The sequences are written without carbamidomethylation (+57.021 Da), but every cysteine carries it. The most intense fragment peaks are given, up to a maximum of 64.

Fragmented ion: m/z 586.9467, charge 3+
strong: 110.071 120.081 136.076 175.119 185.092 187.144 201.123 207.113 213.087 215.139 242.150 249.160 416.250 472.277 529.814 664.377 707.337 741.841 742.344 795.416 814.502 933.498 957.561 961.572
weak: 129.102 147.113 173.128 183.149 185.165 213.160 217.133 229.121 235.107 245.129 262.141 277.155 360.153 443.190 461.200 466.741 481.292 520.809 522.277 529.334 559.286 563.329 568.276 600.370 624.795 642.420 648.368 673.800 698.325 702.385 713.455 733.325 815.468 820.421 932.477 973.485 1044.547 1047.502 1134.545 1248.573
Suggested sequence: YLSFNSDHMTFLQR
P(correct): 99%
Alternative assignments: n/a
Mods: none | Calculated monoisotopic mass: 1757.8195 Da | Precursor error: -0.7 ppm | Explained intensity: 33% | Bonds covered: 9 of 13 | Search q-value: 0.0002 | Source protein: UDP-glucuronosyltransferase (UGT1A1, A7YWD3) | Residues whose order the peaks leave open: Y1-L2, N5-S6, F11-Q13
Labelled peaks: 110.071 = imm(H); 120.081 = imm(F); 136.076 = imm(Y); 175.119 = y(1); 249.160 = a(2); 277.155 = b(2); 466.741 = y(7)²⁺; 563.329 = y(4); 624.795 = y(10)²⁺; 664.377 = y(5); 698.325 = y(11)²⁺; 733.325 = y(12)-NH3²⁺; 741.841 = y(12)²⁺; 742.344 = y(12)²⁺ M+1; 795.416 = y(6); 932.477 = y(7); 1047.502 = y(8); 1248.573 = y(10)
Another precursor seems to contribute: TLDSLLLPTAK/2 at m/z 586.35, with 147.113 = y(1); 215.139 = b(2); 416.250 = y(4); 529.334 = y(5); 642.420 = y(6); 957.561 = y(9)

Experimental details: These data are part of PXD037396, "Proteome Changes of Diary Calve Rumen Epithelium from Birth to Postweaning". The sample material stems from Bos taurus. Experimental condition: strain: Holstein; material: rumen epithelium. Protease for the digest: trypsin. Mass spectrometer: Q Exactive HF. Fragmentation method: HCD.